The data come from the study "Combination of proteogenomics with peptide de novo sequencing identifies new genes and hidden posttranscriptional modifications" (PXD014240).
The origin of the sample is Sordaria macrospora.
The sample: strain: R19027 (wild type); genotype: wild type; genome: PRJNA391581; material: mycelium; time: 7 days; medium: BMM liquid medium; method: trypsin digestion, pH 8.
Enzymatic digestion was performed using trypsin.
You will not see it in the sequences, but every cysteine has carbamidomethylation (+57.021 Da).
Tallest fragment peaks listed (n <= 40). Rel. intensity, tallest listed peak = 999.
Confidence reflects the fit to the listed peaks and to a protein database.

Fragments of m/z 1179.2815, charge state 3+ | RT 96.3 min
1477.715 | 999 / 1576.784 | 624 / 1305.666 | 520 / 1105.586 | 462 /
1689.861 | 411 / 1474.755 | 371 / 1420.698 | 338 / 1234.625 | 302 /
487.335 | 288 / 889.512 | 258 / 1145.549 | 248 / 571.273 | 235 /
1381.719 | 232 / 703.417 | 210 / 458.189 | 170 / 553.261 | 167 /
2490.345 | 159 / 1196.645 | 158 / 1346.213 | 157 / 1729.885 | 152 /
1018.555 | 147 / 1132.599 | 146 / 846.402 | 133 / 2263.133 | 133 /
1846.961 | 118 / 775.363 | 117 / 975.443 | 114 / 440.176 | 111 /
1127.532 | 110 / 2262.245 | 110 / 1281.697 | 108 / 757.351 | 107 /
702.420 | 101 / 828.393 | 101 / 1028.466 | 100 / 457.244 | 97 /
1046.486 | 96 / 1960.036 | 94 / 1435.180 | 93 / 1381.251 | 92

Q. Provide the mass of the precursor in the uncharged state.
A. 3534.823 Da, obtained as 3 × (m/z − 1.00728).

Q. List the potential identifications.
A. ATESSIWAEAVKPYLTVIVGDAESESVTDALRK (0.99)

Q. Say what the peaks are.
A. b5-H2O 458.189; y4 487.335; b6-H2O 571.273; y6 703.417; b7-H2O 757.351; b7 775.363; b8-H2O 828.393; b8 846.402; y8 889.512; b9 975.443; y9 1018.555; b10-H2O 1028.466; b10 1046.486; y10 1105.586; b11-H2O 1127.532; b11 1145.549; y11 1234.625; y12 1305.666; y13 1420.698; y14 1477.715; y15 1576.784; y16 1689.861; b16-H2O 1729.885; b17 1846.961; b18 1960.036; y23 2490.345

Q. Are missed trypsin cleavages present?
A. Yes; the enzyme missed 1, after R32.

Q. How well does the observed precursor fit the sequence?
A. By calculation the m/z is 1179.2771, which means an error of +3.8 ppm.

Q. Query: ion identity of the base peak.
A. The signal at m/z 1477.715 corresponds to y14, namely the last 14 residues (GDAESESVTDALRK), charge 1+.